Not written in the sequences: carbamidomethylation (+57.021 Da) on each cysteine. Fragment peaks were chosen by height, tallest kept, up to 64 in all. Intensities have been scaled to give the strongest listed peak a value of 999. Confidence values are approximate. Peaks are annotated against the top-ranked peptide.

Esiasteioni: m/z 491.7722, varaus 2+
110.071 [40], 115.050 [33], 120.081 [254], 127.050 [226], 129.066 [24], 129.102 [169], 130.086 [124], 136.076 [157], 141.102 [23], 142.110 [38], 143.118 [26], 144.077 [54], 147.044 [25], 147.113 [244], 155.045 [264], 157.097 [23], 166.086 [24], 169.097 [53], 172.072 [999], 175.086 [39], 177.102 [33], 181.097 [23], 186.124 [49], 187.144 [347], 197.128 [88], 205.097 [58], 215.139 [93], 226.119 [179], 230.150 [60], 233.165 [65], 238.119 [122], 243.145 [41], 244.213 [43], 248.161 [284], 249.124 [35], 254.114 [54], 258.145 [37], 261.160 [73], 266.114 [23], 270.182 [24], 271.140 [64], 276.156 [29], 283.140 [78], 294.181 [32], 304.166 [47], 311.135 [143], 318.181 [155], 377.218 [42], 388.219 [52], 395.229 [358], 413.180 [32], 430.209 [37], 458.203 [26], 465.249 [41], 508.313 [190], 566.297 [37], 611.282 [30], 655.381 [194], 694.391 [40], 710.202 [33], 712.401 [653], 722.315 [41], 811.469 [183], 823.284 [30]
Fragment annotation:
  147.113 y1 +K
  248.161 y2 +T
  395.229 y3 +F
  508.313 y4 +I
  655.381 y5 +F
  712.401 y6 +G
  811.469 y7 +V
  172.072 b2 +GN
  271.140 b3 +V
  129.102 y1-H2O
  130.086 y1-NH3
  230.150 y2-H2O
  377.218 y3-H2O
  694.391 y6-H2O
  155.045 b2-NH3
  254.114 b3-NH3
  311.135 b4-NH3
  458.203 b5-NH3
  144.077 a2
  243.145 a3
  157.097 int. VG
  177.102 int. GF-CO
  205.097 int. GF
  233.165 int. FI-CO
  249.124 int. FT
  261.160 int. FI
  304.166 int. VGF
  318.181 int. GFI
  465.249 int. GFIF
  120.081 Imm-F
Candidate: GNVGFIFTK 99%
Modified residues: none
Molecular formula: C47H71N11O12
Calculated mass: 981.5284 Da
Intensity explained: 70%
Backbone bonds with an ion: 7 of 8
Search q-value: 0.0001
Protein: 60S acidic ribosomal protein P0 (EHI_090400, B1N2Z3)
Position in protein: 91-99
Taxon: Entamoeba histolytica
Neutral mass: 981.530 Da
Order not fixed by the main ion series: G1-N2

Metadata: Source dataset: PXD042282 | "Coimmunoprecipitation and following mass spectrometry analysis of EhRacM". Derived from Entamoeba histolytica HM-1:IMSS. Conditions of this sample: strain: HM-1:IMSS; material: trophozoites; genotype: HA-EhRacM overexpression; treatment: DSP crosslinking; medium: BIS medium; extract: anti-HA co-immunoprecipitation eluate. The digestion used trypsin. The measurements were made on Orbitrap Fusion Lumos.